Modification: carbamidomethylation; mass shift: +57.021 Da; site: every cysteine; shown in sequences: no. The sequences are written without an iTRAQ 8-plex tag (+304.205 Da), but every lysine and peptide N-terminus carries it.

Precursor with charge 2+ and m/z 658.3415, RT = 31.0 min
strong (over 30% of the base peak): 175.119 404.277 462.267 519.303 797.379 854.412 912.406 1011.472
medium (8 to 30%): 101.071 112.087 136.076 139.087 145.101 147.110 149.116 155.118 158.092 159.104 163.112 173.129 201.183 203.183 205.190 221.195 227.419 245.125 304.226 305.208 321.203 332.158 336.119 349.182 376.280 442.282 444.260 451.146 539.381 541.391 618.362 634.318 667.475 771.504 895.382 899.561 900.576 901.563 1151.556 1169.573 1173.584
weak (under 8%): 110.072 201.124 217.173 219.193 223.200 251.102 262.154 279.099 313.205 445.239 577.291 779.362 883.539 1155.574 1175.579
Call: VDYGDISSR (confident)
Modifications: only the fixed ones | Theoretical neutral mass: 1314.6722 Da | Precursor mass error: -2.9 ppm | Share of listed intensity explained: 57% | Source protein: Polypeptide N-acetylgalactosaminyltransferase (GALNT1, A0A452F6U0) | Position in protein: 391-399 | Residues whose order the peaks leave open: none
Ions assigned:
797.379 y7
462.267 y4
175.119 y1
519.303 b2
912.406 y8
854.412 b5
404.277 b1
136.076 immonium Y
336.119 int. DYG
158.092 y1-NH3
332.158 y3-NH3
634.318 y6
245.125 y2-NH3
349.182 y3
112.087 immonium R-NH3
173.129 int. IS-CO
451.146 int. DYGD
376.280 a1
444.260 y4-H2O
895.382 y8-NH3
201.124 int. IS
779.362 y7-H2O
262.154 y2
445.239 y4-NH3
251.102 int. DY-CO
577.291 y5
279.099 int. DY

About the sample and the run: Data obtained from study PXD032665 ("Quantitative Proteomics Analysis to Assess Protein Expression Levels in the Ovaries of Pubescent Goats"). The biological material was derived from Capra hircus. Conditions of this sample: strain: Anhui white goat; material: ovary; itraq mix: prepubertal and pubertal ovaries. Digestion was done with trypsin. For these measurements the instrument was Q Exactive HF.